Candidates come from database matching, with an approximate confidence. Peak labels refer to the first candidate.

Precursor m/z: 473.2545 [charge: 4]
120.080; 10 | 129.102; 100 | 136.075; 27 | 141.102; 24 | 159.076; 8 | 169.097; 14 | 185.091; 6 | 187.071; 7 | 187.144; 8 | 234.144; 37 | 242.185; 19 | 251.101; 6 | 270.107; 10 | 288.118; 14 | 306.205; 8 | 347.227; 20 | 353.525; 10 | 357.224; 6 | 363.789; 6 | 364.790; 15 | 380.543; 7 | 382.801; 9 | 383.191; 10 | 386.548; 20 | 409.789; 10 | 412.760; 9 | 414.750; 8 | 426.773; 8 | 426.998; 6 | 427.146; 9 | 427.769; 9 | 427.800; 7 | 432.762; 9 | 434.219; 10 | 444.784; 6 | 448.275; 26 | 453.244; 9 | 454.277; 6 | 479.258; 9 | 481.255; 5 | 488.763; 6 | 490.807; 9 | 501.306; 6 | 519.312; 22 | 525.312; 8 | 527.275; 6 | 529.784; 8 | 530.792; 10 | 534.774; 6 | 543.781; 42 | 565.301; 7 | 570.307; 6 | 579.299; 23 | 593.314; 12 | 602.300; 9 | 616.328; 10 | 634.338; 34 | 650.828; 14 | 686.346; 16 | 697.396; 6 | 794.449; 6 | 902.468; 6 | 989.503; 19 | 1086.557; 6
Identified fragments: [(234.14, "y2"), (347.23, "y3"), (448.28, "y4"), (519.31, "y5"), (634.34, "y6"), (169.10, "b2"), (525.31, "b5"), (579.30, "b10++"), (686.35, "b12++"), (501.31, "y5-H2O"), (616.33, "y6-H2O"), (141.10, "a2"), (270.11, "int DAT-H2O"), (288.12, "int DAT"), (357.22, "int SLR"), (454.28, "int PSLR"), (136.08, "imm(Y)")]
Match: APSLRPKDYEVDATLKS [0.99]
Modifications: none | Formula: C83H136N22O28 | Calculated monoisotopic mass: 1888.9894 Da | Intensity explained: 36% | Bonds covered: 8 of 16 | Organism: Homo sapiens | Precursor neutral mass: 1888.989 Da | Residues whose order the peaks leave open: A1-P2, S3-R5, P6-E10, K16-S17

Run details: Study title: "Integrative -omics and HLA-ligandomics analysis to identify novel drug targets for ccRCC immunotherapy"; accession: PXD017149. The sample analysed here came from Homo sapiens. The peptides under study were measured in the absence of a protease digestion step. Fragmentation: HCD; instrument: LTQ Orbitrap.